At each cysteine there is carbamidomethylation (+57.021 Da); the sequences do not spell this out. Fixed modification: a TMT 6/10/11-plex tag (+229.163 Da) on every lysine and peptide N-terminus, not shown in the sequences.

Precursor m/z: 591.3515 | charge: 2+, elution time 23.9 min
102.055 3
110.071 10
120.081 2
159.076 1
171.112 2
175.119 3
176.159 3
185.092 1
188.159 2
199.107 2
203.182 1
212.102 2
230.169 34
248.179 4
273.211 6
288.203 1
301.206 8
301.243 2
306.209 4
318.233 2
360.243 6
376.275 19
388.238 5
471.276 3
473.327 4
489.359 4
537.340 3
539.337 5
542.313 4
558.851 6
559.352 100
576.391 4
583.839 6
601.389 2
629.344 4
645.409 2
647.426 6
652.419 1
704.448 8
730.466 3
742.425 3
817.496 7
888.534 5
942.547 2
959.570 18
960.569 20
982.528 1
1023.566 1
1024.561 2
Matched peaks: 376.28 = y1 +K, 489.36 = y2 +L, 576.39 = y3 +S, 647.43 = y4 +A, 301.21 = b1 +A, 388.24 = b2 +S, 730.47 = y5-CH4SO, 817.50 = y6-CH4SO, 471.28 = b3-CH4SO, 542.31 = b4-CH4SO, 629.34 = b5-CH4SO, 742.43 = b6-CH4SO, 273.21 = a1, 360.24 = a2, 559.35 = precursor-CH4SO++, 230.17 = intact tag
Proposed sequence: ASM[+15.9949]ASLK
Estimated confidence: 0.99
Not ruled out: none found
Monoisotopic mass: 1180.6891 Da | Precursor error: -0.6 ppm | Intensity explained: 62% | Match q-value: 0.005 | Protein: La-related protein 7 (LARP7, Q4G0J3) | Species: Homo sapiens

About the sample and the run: Organism: Homo sapiens. The study asks what the histone methyltransferase KMT9 does in lung cancer cells. A549 lung adenocarcinoma cells were transfected with control siRNA or siRNA against KMT9alpha (4 replicates each), and proteomes were compared by TMT multiplexing alongside RNA-Seq and functional assays. Experimental condition: strain: A549; material: cells; time: 3 days after transfection; medium: DMEM with 10% fetal calf serum; mixed conditions: siControl and siKMT9alpha knock-down, 4 replicates each. The proteins were cleaved with trypsin. Spectra from Q Exactive, fragmentation method HCD.